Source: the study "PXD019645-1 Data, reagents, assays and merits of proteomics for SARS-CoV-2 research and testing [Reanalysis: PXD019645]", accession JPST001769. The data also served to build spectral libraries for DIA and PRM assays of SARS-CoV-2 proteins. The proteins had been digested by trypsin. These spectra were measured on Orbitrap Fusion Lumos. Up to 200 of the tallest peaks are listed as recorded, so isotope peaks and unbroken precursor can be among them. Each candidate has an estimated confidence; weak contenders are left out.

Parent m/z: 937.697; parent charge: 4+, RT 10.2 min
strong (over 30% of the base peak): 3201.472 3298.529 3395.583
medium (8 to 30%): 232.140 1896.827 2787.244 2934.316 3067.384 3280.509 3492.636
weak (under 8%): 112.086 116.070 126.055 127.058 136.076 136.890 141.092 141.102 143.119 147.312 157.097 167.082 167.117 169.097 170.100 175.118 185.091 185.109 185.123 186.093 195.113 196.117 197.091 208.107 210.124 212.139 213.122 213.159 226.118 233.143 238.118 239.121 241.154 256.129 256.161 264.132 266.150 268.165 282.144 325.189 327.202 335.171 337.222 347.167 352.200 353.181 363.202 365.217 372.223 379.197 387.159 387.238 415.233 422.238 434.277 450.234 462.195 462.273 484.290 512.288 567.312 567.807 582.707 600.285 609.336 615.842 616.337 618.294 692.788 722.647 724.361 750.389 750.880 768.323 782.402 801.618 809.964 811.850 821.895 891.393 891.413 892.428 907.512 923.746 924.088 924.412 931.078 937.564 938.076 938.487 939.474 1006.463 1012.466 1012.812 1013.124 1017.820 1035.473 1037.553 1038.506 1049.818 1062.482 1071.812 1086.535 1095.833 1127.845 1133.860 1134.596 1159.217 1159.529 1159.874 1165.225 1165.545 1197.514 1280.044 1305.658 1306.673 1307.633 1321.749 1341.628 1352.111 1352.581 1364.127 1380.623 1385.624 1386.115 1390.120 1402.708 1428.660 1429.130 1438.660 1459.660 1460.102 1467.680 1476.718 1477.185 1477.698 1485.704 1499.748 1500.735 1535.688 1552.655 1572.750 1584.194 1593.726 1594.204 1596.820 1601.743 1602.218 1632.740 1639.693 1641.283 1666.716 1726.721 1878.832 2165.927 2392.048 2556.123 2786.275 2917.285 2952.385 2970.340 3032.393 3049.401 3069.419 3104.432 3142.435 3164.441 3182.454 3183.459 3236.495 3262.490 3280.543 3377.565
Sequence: SPAPPPPAVFPAARPEPGDGLSSPAGGSYETGDRDDGR
Posterior probability: 90%
PTMs: none | Formula: C161H243N47O57 | Neutral mass: 3746.759 Da
Fragment annotation:
3298.529	y33+
3201.472	y32+
3395.583	y34+
3492.636	y35+
3280.509	y33-H2O+
1896.827	y19+
2787.244	y28+
2934.316	y29+
232.140	y2+
238.118	b3-H2O+
3377.565	y34-H2O+
3104.432	y31+
2165.927	y22+
618.294	y5+
185.091	b2+
169.097	internal-PA
347.167	y3+
256.129	b3+
157.097	a2+
195.113	internal-PP
1552.655	y15+
141.102	internal-PA-CO
353.181	b4+
167.117	internal-PP-CO
268.165	internal-PAV
891.393	y8+
1726.721	y17+
365.217	internal-PPAV
1878.832	y19-H2O+
266.150	internal-PAP
1035.473	y31+++
233.143	y2+ M+1
363.202	internal-PAPP
512.288	internal-PPAVF
415.233	internal-PAVF
1386.115	y28-NH3++ M+1
1639.693	y16+
450.234	b5+
462.195	y4+
2917.285	y29-NH3+
462.273	internal-PPPAV
1385.624	y28-NH3++
335.171	b4-H2O+
239.121	b3-H2O+ M+1
609.336	internal-PPPAVF
422.238	a5+
175.118	y1+
692.788	y13++
768.323	y15-NH3++
387.159	y7-NH3++
600.285	y5-H2O+
722.647	y22+++
170.100	internal-PA M+1
226.118	internal-PAG
136.076	immonium Y
112.086	immonium R-NH3
167.082	b2-H2O+
196.117	internal-PP M+1
325.189	a4+
186.093	b2+ M+1